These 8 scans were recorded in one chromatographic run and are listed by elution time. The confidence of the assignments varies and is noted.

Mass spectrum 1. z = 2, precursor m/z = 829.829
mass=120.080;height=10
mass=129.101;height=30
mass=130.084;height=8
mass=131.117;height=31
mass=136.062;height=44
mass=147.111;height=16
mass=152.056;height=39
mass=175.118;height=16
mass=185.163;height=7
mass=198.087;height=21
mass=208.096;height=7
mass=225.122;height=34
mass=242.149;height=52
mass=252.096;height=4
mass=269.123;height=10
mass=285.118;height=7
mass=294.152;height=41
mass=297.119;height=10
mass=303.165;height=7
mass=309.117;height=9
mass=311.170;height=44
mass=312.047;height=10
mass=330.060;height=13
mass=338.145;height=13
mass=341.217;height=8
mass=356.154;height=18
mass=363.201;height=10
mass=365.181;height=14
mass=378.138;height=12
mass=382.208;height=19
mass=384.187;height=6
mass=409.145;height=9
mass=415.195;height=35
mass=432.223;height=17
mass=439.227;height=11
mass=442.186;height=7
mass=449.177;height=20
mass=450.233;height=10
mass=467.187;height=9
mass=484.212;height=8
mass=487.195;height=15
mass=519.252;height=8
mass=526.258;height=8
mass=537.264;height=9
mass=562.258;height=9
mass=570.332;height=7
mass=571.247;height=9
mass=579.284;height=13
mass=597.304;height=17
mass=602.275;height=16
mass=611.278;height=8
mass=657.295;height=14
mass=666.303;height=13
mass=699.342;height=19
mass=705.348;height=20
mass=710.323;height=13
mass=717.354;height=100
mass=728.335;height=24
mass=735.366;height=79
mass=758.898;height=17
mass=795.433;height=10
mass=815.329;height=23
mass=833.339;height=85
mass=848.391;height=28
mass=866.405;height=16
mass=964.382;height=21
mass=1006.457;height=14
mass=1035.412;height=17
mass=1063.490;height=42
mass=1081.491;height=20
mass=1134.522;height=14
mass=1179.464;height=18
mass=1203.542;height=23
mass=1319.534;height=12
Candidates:
* LQS(+79.97)AGSAMPTSSS(+79.97)FK 60%
* LQS(+79.97)AGSAMPTSS(+79.97)SFK 30%
* LQS(+79.97)AGSAMPTS(+79.97)SSFK 10%
Marked peaks (top candidate):
120.080  imm F
129.101  y1-H2O+
130.084  y1-NH3+
147.111  y1+
225.122  b2-NH3+
242.149  b2+
311.170  b3-H3PO4+
363.201  y3-H3PO4+
382.208  b4-H3PO4+
409.145  b3+
439.227  b5-H3PO4+
450.233  y4-H3PO4+
526.258  b6-H3PO4+
537.264  y5-H3PO4+
728.335  b8-H3PO4+
735.366  y7-H3PO4+
815.329  y7-H2O+
833.339  y7+
866.405  y8-H3PO4+
964.382  y8+
1035.412  y9+
1081.491  y11-H3PO4+
1179.464  y11+
1319.534  y13-H3PO4+

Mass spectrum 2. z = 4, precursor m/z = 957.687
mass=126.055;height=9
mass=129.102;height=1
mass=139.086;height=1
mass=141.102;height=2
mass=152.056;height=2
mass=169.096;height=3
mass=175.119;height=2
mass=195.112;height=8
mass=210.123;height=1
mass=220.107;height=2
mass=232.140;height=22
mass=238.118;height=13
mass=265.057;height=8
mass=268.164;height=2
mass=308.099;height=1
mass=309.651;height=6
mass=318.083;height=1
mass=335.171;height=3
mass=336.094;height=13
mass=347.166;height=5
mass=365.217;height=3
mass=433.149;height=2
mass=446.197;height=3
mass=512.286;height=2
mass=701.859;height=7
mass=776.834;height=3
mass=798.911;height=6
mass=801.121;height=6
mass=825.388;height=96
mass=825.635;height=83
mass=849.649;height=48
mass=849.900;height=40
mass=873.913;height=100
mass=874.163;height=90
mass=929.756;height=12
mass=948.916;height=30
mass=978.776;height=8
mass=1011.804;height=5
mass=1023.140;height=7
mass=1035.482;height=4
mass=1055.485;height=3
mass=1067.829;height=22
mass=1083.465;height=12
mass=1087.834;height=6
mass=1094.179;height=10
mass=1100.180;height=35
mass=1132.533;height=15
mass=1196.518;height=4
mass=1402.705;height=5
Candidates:
* S(+79.97)PAPPPPAVFPAARPEPGDGLSSPAGGSYETGDRDDGR 90%
Explained intensity: 55% | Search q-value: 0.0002
Marked peaks:
175.119  y1+
232.140  y2+
238.118  b3-H3PO4+
265.057  b2+
268.164  internal-PAV
308.099  a3+
309.651  y5++
318.083  b3-H2O+
335.171  b4-H3PO4+
336.094  b3+
347.166  y3+
365.217  internal-PPAV
433.149  b4+
446.197  y8++
512.286  internal-PPAVF
776.834  y15++
873.913  y35++++
874.163  y35++++ M+1
929.756  y28+++
948.916  y19++
978.776  y29+++
1011.804  y30+++
1035.482  y31+++
1067.829  y32+++
1083.465  y22++
1100.180  y33+++
1132.533  y34+++
1196.518  y24++

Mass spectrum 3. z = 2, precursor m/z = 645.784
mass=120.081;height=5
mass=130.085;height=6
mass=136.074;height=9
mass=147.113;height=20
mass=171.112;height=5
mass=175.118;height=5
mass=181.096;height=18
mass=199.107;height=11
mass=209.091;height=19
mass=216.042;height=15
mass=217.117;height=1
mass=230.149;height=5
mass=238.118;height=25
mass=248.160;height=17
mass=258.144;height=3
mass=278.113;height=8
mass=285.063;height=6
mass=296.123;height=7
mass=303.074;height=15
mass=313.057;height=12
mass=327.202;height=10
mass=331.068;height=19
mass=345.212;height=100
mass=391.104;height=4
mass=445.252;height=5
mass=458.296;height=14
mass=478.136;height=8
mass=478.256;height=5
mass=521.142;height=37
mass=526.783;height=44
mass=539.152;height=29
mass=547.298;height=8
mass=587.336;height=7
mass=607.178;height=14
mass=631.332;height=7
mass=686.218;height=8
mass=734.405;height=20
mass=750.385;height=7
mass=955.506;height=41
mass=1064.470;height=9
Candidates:
* EPSY(+79.97)FEIPTK 85%
* EPS(+79.97)YFEIPTK 15%
Explained intensity: 63%
Marked peaks (top candidate):
120.081  imm F
130.085  y1-NH3+
136.074  imm Y
147.113  y1+
199.107  a2+
209.091  b2-H2O+
216.042  imm Y(ph)
230.149  y2-H2O+
248.160  y2+
296.123  b3-H2O+
303.074  internal-SY(+79.97)-CO
313.057  internal-SY(+79.97)-H2O
327.202  y3-H2O+
331.068  internal-SY(+79.97)
345.212  y3+
391.104  internal-Y(+79.97)F
458.296  y4+
478.136  internal-SY(+79.97)F
539.152  b4-H2O+
587.336  y5+
607.178  internal-SY(+79.97)FE
686.218  b5-H2O+
734.405  y6+
1064.470  y8+

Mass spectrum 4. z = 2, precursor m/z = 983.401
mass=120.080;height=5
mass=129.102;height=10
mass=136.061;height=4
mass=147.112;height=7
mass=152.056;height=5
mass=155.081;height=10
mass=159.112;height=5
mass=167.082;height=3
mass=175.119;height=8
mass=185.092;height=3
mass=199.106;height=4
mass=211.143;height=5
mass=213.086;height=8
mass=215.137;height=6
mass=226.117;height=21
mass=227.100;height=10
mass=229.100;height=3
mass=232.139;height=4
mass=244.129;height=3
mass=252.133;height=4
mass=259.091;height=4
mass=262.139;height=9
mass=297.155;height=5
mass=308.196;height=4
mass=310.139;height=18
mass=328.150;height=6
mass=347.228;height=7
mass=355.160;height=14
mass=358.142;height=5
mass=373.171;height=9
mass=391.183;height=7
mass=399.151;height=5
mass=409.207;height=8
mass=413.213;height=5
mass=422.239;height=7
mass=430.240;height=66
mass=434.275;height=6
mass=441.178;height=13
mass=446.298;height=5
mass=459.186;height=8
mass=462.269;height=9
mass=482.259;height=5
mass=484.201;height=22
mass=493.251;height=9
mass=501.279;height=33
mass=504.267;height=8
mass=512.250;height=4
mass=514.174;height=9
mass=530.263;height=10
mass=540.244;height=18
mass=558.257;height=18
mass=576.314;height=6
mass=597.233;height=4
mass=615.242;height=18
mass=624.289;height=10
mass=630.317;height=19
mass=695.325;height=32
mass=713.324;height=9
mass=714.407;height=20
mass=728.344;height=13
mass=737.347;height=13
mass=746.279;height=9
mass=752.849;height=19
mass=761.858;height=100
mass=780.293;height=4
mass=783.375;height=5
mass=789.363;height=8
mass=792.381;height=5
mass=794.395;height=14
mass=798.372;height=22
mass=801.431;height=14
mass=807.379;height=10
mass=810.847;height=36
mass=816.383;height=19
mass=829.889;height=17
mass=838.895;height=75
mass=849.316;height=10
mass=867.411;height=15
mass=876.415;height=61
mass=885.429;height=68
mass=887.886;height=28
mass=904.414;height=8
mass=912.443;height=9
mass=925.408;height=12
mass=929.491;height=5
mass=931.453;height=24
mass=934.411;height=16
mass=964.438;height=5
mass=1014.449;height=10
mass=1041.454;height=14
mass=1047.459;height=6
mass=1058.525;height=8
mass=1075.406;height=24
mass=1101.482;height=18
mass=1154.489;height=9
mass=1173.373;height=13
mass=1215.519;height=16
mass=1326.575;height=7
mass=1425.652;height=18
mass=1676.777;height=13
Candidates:
* VGS(+79.97)ASS(+79.97)EGSIHVAMGNFR 30%
* VGS(+79.97)ASSEGS(+79.97)IHVAMGNFR 25%
* VGS(+79.97)AS(+79.97)SEGSIHVAMGNFR 20%
* VGSASS(+79.97)EGS(+79.97)IHVAMGNFR 5%
* something else 20%
Marked peaks (top candidate):
120.080  imm F
129.102  a2+
175.119  y1+
226.117  b3-H3PO4+
297.155  b4-H3PO4+
493.251  y4+
624.289  y5+
695.325  y6+
737.347  y14-H3PO4++
794.395  y7+
931.453  y8+
934.411  precursor-H3PO4++

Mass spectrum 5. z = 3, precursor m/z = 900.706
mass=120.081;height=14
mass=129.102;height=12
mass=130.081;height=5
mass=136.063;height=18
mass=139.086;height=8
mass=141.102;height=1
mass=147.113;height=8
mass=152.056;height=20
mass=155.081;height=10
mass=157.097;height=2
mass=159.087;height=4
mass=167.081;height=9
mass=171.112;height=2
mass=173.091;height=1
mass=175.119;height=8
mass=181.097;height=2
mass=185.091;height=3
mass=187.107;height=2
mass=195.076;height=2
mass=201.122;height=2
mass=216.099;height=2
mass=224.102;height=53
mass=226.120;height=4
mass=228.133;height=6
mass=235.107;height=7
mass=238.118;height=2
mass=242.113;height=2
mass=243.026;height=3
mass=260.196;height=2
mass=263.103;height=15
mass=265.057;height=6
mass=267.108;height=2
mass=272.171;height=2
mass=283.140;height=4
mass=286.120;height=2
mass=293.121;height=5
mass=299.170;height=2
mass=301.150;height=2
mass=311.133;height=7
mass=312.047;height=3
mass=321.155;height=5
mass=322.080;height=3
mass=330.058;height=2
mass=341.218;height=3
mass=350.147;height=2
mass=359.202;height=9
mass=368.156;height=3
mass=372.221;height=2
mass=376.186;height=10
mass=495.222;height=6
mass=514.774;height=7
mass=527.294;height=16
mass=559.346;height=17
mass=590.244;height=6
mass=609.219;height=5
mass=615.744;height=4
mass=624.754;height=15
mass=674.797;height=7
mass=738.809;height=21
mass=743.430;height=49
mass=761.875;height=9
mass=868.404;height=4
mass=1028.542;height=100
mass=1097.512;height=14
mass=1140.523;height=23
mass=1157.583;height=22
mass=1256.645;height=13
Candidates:
* S(+79.97)PGSGS(+79.97)QSSGWHEVEPGMPSPTTLK 45%
* S(+79.97)PGSGSQS(+79.97)SGWHEVEPGMPSPTTLK 30%
* S(+79.97)PGSGSQSS(+79.97)GWHEVEPGMPSPTTLK 20%
Marked peaks (top candidate):
129.102  y1-H2O+
147.113  y1+
155.081  internal-PG
157.097  internal-PS-CO
167.081  b2-H3PO4+
185.091  internal-PS
216.099  internal-QS
224.102  b3-H3PO4+
242.113  internal-PGS
260.196  y2+
265.057  b2+
267.108  internal-HE
286.120  internal-PGM
311.133  b4-H3PO4+
322.080  b3+
368.156  b5-H3PO4+
372.221  y7++
495.222  internal-HEVE
514.774  y10++
559.346  y5+
609.219  b12-H3PO4++
743.430  y7+
761.875  y14++
1028.542  y10+
1097.512  y21-H3PO4++
1157.583  y11+
1256.645  y12+

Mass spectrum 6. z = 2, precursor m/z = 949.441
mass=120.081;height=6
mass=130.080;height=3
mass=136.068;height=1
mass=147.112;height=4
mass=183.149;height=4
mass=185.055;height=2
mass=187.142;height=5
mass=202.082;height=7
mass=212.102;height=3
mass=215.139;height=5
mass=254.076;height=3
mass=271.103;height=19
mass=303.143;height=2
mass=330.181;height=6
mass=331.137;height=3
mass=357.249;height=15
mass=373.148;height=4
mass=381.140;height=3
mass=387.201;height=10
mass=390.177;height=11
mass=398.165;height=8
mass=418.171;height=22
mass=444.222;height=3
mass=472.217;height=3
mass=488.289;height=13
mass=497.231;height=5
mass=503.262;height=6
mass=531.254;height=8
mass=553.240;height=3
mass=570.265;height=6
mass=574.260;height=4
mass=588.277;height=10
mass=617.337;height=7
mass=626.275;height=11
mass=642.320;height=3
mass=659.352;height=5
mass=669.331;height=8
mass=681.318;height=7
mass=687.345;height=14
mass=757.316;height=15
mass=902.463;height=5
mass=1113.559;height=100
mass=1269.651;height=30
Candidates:
* SNS(+79.97)FIGVPNGEVEMPLK 98%
Explained intensity: 70% | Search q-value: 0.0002
Marked peaks:
120.081  imm F
147.112  y1+
185.055  b2-NH3+
202.082  b2+
212.102  internal-PN
271.103  b3-H3PO4+
357.249  y3+
398.165  internal-PNGE
418.171  b4-H3PO4+
488.289  y4+
497.231  internal-PNGEV
531.254  b5-H3PO4+
588.277  b6-H3PO4+
617.337  y5+
626.275  internal-PNGEVE
687.345  b7-H3PO4+
902.463  y8+
1113.559  y10+
1269.651  y12+

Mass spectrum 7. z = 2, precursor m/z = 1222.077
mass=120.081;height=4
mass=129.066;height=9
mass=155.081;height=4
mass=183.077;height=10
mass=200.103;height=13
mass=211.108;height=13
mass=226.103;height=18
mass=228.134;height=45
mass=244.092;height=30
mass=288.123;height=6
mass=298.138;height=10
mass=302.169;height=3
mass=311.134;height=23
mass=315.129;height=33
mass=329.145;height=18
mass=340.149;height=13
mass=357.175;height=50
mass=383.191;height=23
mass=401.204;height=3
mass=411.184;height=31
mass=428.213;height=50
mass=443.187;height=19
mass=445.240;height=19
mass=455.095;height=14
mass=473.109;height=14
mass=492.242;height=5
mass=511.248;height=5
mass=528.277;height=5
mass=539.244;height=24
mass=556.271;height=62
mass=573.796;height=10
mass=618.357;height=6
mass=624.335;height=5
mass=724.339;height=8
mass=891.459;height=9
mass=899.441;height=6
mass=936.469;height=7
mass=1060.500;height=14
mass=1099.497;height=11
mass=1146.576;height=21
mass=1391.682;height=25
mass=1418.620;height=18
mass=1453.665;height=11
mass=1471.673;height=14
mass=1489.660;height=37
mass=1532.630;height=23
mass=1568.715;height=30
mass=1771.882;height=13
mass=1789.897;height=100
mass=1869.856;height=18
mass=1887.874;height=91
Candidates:
* LNEAQPSTIATSMRDS(+79.97)LIDSLT 70%
* LNEAQPSTIATS(+79.97)MRDSLIDSLT 10%
* LNEAQPSTIATSMRDSLIDS(+79.97)LT 5%
* something else 15%
Marked peaks (top candidate):
200.103  internal-AQ
211.108  b2-NH3+
228.134  b2+
244.092  internal-NE
302.169  y3-H2O+
311.134  internal-EAQ-H2O
315.129  internal-NEA
329.145  internal-EAQ
340.149  b3-NH3+
357.175  b3+
411.184  b4-NH3+
428.213  b4+
443.187  internal-NEAQ
528.277  a5+
539.244  b5-NH3+
556.271  b5+
899.441  b17-H3PO4++
936.469  b9-H2O+
1099.497  y9+
1391.682  y13-H3PO4+
1418.620  y12+
1489.660  y13+
1789.897  y17-H3PO4+
1869.856  y17-H2O+
1887.874  y17+

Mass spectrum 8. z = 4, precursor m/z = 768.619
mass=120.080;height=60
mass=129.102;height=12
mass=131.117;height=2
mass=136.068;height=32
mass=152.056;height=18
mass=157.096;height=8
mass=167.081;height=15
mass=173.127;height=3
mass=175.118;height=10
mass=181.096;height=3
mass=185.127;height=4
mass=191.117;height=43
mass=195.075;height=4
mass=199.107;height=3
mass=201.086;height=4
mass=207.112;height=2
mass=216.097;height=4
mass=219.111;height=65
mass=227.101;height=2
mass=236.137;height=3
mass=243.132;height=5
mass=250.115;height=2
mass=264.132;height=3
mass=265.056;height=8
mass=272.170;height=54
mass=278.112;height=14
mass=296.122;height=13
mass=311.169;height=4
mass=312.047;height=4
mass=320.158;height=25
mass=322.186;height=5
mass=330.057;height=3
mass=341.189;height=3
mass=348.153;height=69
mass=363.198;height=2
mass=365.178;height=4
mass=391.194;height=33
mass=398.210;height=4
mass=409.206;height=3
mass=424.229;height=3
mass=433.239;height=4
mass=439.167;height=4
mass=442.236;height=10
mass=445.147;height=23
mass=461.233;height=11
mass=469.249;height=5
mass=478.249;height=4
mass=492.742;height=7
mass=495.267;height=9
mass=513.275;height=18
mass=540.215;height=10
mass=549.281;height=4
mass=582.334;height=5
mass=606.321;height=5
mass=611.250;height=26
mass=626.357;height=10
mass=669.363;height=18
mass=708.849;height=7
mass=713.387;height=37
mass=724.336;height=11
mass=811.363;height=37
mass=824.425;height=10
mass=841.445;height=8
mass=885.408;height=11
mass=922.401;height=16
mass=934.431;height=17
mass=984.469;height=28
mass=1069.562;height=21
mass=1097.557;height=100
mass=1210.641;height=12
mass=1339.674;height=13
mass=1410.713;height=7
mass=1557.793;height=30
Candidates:
* FAELPEFRPEEVLPS(+79.97)PTLQSLATS(+79.97)PR 80%
* FAELPEFRPEEVLPSPT(+79.97)LQSLATS(+79.97)PR 5%
Marked peaks (top candidate):
120.080  imm F
175.118  y1+
181.096  internal-PT-H2O
185.127  internal-LA
191.117  a2+
199.107  internal-PT
201.086  internal-AE
216.097  internal-QS
219.111  b2+
227.101  internal-PE
243.132  internal-EL
265.056  internal-PS(+79.97)
272.170  y2+
320.158  a3+
341.189  y3-H3PO4+
348.153  b3+
433.239  a4+
439.167  y3+
442.236  y4-H3PO4+
461.233  b4+
513.275  y5-H3PO4+
540.215  y4+
611.250  y5+
626.357  y6-H3PO4+
708.849  y13-H3PO4++
713.387  y7-H3PO4+
724.336  y6+
811.363  y7+
841.445  y8-H3PO4+
922.401  y8-NH3+
1557.793  b13+

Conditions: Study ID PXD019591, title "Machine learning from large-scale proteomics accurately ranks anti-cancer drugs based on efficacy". The sample derives from Homo sapiens. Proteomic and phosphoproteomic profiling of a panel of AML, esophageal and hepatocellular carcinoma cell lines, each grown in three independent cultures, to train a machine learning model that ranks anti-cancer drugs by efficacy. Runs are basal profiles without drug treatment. Sample details: material: cancer cell line. Protease used: trypsin. Note that the instrument was Q Exactive Plus.